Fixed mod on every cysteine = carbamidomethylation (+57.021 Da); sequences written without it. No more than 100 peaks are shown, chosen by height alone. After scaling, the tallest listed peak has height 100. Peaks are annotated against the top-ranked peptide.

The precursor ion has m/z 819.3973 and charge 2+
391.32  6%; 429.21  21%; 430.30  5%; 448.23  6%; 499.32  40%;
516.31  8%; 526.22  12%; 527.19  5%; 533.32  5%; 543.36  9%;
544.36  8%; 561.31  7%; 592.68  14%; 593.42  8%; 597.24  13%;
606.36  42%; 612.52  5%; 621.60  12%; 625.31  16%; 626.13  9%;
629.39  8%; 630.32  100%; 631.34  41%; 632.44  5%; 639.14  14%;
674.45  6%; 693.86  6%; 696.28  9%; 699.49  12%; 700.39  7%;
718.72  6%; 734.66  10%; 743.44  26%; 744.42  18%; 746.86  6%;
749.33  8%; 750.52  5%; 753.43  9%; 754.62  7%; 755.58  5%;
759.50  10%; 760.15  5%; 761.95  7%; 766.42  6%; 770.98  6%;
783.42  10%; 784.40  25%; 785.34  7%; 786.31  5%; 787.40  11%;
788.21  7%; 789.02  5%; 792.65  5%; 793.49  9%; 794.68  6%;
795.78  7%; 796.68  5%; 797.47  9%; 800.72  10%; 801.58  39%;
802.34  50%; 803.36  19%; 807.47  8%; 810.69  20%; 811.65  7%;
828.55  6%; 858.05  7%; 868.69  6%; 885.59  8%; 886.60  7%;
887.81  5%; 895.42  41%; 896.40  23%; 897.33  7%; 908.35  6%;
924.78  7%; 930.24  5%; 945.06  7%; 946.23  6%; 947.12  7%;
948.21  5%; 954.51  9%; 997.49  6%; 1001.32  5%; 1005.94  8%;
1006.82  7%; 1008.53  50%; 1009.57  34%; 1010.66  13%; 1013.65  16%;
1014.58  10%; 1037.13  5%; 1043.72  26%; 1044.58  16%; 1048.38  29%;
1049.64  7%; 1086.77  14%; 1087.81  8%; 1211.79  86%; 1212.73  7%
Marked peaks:
- 516.31: y4-NH3
- 526.22: b7
- 527.19: b7 13C
- 533.32: y4
- 625.31: b8
- 630.32: y5
- 631.34: y5 13C
- 743.44: y6
- 753.43: b9
- 797.47: y7-NH3
- 810.69: precursor-H2O++
- 885.59: y8
- 895.42: b11
- 896.40: b11 13C
- 1008.53: b12
- 1009.57: b12 13C
- 1013.65: y9
- 1014.58: y9 13C
Putative peptide: (pyro)-QGGGDAGVQAALPQETR [probable]
Modifications: cyclisation to pyroglutamate on the N-terminus
Monoisotopic mass: 1636.7805 Da
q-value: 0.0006
From protein: HotDog ACOT-type domain-containing protein (CHLRE_01g037350v5, A0A2K3E750)
Organism: Chlamydomonas reinhardtii
Observed mass: 1636.780 Da
Residues whose order the peaks leave open: Q1-G7, Q14-R17

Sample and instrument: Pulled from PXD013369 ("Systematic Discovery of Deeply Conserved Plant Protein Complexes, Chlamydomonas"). Material from Chlamydomonas reinhardtii was analysed. Experimental condition: run type: fraction series; strain: UTEX 2337 (cell wall-less); material: whole cells; extract: nuclear extract (CelLytic PN kit); method: size exclusion fractionation (BioSep-SEC-s4000), Orbitrap Fusion; fraction: 27. The protease used was trypsin. Fragments were measured at unit resolution, so match them within 0.5 m/z.